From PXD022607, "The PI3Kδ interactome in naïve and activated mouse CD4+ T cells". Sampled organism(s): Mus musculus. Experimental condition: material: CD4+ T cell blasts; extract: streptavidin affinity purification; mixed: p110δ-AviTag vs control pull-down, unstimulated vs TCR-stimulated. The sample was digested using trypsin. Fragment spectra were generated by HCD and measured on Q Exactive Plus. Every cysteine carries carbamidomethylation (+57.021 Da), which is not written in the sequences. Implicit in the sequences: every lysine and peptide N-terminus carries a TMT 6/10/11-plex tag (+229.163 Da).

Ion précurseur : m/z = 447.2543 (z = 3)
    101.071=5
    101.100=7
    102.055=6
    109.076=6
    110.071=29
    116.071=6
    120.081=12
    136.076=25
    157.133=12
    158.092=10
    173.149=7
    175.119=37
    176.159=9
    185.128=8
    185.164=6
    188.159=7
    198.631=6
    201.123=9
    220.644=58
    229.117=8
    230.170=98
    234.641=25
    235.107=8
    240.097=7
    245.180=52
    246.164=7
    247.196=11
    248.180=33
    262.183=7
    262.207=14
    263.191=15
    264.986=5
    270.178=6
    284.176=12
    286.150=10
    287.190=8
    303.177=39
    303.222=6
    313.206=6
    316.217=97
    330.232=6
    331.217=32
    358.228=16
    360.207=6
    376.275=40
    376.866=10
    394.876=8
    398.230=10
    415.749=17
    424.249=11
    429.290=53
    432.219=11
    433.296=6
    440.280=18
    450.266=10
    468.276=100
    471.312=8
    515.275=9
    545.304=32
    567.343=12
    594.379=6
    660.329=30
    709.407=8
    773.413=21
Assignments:
y1 +R	175.119
y2 +Q	303.177
y3 +E	432.219
y4 +I	545.304
y5 +D	660.329
y6 +L	773.413
b1 +T	331.217
b2 +H	468.276
b2^2+	234.641
b3 +V	567.343
b3^2+	284.176
b5^2+ +LD	398.230
y1-NH3	158.092
y2-NH3	286.150
b2-H2O	450.266
a1	303.222
a2	440.280
Q immonium	101.071
E immonium	102.055
H immonium	110.071
cleaved tag	230.170
Best candidate: THVLDIEQR
Certainty: 0.99
Mods: only the fixed ones | Calculated monoisotopic mass: 1338.7459 Da | Precursor error: -3.6 ppm | Backbone bonds with an ion: 8 of 8 | Source protein: Serine/threonine-protein kinase ATR (Atr, Q9JKK8) | Residues: 2581-2589 | Taxon: Mus musculus